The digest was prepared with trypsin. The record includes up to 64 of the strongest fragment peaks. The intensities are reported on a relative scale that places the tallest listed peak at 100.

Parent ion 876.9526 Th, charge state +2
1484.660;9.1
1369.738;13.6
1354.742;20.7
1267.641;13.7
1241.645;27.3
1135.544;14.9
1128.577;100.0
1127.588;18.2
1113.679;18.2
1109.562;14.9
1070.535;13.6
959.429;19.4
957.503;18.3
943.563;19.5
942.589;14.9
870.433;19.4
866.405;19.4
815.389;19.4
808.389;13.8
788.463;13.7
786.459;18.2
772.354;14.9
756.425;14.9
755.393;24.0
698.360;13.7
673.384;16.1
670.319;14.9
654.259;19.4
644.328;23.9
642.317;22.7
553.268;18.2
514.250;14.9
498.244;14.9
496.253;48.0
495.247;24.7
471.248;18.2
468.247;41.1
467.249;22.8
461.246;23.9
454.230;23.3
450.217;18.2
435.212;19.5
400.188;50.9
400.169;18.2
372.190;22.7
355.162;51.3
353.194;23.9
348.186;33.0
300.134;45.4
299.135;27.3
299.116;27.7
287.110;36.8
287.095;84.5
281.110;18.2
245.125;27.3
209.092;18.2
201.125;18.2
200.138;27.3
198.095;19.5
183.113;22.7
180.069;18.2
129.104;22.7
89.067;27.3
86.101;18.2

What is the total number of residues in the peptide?
It contains 16 residues.

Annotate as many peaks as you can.
348.186 → y3
495.247 → y4
642.317 → y5
755.393 → y6
870.433 → y7
1070.535 → y9
1127.588 → y10
287.095 → b3
400.188 → b4
1109.562 → y10-H2O
1241.645 → b12-NH3

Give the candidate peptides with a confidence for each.
DGNLIIGLSN[+0.9840]IFFSNK
Probability correct: 0.98

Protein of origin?
Protein disulfide-isomerase DsbK (dsbK, A0A2T6PAP8, Helicobacter pylori), residues 82 to 97 (shared; other genes: 6).

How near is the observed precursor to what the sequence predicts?
The m/z should be 876.9620 in theory, so the error is -10.7 ppm.

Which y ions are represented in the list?
y3, y4, y5, y6, y7, y9 and y10.